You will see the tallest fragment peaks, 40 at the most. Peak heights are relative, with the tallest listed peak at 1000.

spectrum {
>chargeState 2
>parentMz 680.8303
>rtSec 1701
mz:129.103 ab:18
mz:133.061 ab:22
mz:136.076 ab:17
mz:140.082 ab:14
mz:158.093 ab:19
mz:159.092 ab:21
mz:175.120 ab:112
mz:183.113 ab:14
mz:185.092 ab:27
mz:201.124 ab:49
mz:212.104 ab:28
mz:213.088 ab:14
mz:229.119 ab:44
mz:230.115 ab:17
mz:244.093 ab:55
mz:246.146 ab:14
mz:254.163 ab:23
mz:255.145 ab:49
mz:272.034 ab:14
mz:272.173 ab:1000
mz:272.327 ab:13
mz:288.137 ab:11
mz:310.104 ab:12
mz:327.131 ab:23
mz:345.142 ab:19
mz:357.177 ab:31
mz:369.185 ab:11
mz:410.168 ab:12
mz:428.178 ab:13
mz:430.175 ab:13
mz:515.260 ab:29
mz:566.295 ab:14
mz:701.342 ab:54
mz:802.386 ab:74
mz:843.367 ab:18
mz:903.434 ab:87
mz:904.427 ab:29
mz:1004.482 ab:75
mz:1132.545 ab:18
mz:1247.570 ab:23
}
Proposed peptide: IDQTTTWQDPR (almost certain, 99%)
Chemical formula: C58H89N17O21
Calculated monoisotopic mass: 1359.6419 Da
Intensity explained: 90%
From protein: Transcriptional coactivator YAP1 (YAP1, P46937)
Species: Homo sapiens
Termini: one end was not made by the enzyme
Order not fixed by the main ion series: Q8-D9
Fragment ions: y1+ 175.120, y2+ 272.173, y4+ 515.260, y5+ 701.342, y6+ 802.386, y7+ 903.434, y8+ 1004.482, y9+ 1132.545, y10+ 1247.570, b2+ 229.119, b3+ 357.177, y1-NH3+ 158.093, y2-H2O+ 254.163, y2-NH3+ 255.145, y3-H2O+ 369.185, a2+ 201.124, int DP-CO 185.092, int QT-H2O 212.104, int DP 213.088, int QT 230.115, int DQ 244.093, int TW 288.137, int DQT-H2O 327.131, int DQT 345.142, int WQD 430.175, imm W 159.092

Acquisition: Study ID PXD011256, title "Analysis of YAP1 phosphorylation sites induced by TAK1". Species sampled: Homo sapiens. The sample: strain: HEK293T; material: cells; genotype: Flag-YAP with HA-TAK1 kinase-dead overexpression; extract: anti-Flag immunoprecipitate (YAP). Proteolysis: trypsin. The peptide ions were fragmented by HCD; the mass spectrometer was LTQ Orbitrap Elite.